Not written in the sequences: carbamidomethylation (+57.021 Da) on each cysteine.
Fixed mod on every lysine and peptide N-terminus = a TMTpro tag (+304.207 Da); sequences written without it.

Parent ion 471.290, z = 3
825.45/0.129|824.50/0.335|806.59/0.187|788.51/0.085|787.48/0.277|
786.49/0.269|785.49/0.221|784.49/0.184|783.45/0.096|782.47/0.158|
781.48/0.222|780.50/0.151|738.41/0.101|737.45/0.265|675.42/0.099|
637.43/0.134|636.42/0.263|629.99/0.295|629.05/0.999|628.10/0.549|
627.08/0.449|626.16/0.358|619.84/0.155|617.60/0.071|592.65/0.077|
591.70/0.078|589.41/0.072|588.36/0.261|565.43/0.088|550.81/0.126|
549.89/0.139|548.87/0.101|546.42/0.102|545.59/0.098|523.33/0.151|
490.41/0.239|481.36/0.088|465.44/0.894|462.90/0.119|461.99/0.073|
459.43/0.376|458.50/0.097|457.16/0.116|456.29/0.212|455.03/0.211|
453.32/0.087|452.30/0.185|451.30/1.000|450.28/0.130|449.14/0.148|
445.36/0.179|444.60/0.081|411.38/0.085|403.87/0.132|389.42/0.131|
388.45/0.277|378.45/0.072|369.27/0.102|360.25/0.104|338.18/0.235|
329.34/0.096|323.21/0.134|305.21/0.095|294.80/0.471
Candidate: AFLTSHK
Match probability: 0.95
Modifications: only the fixed ones
Formula: C53[13C]14H108N12[15N]4O16
Monoisotopic mass: 1410.8480 Da
Share of listed intensity explained: 35%
Protein: CKLF-like MARVEL transmembrane domain-containing protein 5 (CMTM5, Q96DZ9)
Location: 28-34
Species: Homo sapiens
Residues whose order the peaks leave open: A1-F2
What each peak is: 294.80 (y2^2), 369.27 (b4^2), 445.36 (y5^2), 451.30 (y1), 452.30 (y1+i), 465.44 (precursor-18^3), 481.36 (b6^2), 523.33 (b2), 588.36 (y2), 589.41 (y2+i), 636.42 (b3), 637.43 (b3+i), 675.42 (y3), 737.45 (b4), 738.41 (b4+i), 824.50 (b5), 825.45 (b5+i)

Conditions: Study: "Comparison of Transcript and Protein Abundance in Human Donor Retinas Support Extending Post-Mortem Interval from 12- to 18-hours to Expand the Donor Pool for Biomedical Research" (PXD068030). organism=Homo sapiens. Conditions of this sample: material: retina (macular punch inferior to fovea); mixed in multiplex: post-mortem interval 12 h and 18 h, 7 donors; fraction: high pH fraction 31% acetonitrile. Peptides were generated by digestion with trypsin. Recorded with CID fragmentation (instrument: Orbitrap Eclipse). Low-resolution MS/MS; allow 0.5 m/z on fragment masses.